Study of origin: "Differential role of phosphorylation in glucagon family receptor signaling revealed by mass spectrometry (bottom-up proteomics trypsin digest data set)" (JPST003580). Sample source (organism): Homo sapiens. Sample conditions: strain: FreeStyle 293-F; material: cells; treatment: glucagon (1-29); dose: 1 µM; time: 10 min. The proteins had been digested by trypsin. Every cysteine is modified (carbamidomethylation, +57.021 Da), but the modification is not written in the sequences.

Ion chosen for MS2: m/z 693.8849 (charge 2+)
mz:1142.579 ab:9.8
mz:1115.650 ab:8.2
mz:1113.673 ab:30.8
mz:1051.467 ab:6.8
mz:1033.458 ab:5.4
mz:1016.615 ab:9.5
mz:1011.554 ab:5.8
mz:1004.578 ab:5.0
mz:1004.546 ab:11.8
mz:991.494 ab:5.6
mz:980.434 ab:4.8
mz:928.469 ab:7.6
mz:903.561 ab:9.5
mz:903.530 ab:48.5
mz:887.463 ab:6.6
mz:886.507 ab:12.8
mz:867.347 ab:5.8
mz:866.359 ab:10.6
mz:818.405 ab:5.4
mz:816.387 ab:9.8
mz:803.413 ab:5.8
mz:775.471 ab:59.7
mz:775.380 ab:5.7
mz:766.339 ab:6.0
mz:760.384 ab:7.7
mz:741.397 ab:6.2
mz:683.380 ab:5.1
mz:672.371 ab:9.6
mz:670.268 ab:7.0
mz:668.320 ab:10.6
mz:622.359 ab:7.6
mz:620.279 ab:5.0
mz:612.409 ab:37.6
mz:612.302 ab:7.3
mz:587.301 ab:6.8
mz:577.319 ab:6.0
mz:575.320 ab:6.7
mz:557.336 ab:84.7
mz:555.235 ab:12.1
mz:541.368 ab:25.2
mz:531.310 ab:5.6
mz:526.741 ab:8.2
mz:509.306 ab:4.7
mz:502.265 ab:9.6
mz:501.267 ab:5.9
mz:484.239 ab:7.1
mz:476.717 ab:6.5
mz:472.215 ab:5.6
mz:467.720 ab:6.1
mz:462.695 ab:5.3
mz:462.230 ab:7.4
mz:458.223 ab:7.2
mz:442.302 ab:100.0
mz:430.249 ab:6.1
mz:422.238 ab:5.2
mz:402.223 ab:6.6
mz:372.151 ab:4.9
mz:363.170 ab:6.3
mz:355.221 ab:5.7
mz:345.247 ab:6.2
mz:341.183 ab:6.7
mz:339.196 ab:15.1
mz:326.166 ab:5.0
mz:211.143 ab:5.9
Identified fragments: y3+ +VVK 345.247, y4+ +P 442.302, y5+ +V 541.368, y6+ +A 612.409, y7+ +Y 775.471, y8+ +Q 903.530, y9+ +I 1016.615, y10+ +P 1113.673, y10++ 557.336, b5+ 484.239, b6+ +Q 612.302, y8-NH3+ 886.507, internal PI 211.143, internal PIQY 502.265, internal PIQYAV 672.371
Candidate: GSEPIQYAVPVVK
Reliability: 0.99
Modifications: none; Precursor mass error: -0.2 ppm; Explained intensity: 57%; From protein: Unconventional myosin-Ic (MYO1C, O00159); Location: 915-927